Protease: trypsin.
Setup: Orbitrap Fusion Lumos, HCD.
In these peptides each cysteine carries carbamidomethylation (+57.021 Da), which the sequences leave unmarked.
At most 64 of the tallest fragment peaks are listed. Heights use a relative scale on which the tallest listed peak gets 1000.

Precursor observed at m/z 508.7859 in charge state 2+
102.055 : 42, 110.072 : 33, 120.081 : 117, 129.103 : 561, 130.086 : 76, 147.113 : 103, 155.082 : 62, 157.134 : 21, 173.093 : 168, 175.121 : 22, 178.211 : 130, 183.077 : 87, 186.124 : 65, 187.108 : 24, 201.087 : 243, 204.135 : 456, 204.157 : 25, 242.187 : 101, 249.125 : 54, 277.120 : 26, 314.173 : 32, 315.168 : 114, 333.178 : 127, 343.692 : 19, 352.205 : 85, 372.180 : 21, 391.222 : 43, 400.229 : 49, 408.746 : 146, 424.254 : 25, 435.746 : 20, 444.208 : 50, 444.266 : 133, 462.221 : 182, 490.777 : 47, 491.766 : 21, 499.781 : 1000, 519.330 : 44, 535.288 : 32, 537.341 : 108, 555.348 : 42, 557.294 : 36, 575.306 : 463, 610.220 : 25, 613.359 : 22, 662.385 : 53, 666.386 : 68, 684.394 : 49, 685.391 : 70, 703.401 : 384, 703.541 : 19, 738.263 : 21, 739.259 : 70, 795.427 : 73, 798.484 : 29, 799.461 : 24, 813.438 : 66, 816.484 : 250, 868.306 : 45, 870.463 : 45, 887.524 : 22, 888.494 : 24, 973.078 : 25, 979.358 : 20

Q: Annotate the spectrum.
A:
147.113,y1
204.135,y2
333.178,y3
462.221,y4
575.306,y5
703.401,y6
352.205,y6^2+
816.484,y7
408.746,y7^2+
887.524,y8
444.266,y8^2+
201.087,b2
314.173,b3
555.348,b5
684.394,b6
813.438,b7
870.463,b8
129.103,y1-18
130.086,y1-17
186.124,y2-18
187.108,y2-17
315.168,y3-18
444.208,y4-18
557.294,y5-18
685.391,y6-18
343.692,y6-17^2+
799.461,y7-17
400.229,y7-17^2+
183.077,b2-18
424.254,b4-18
537.341,b5-18
666.386,b6-18
795.427,b7-18
102.055,a1
173.093,a2
499.781,parent-18^2+
242.187,internal-LK
372.180,internal-LEE

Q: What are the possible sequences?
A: EALKLEEGK, probability 99%

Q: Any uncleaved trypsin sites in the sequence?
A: Number missed: 1, directly after K4.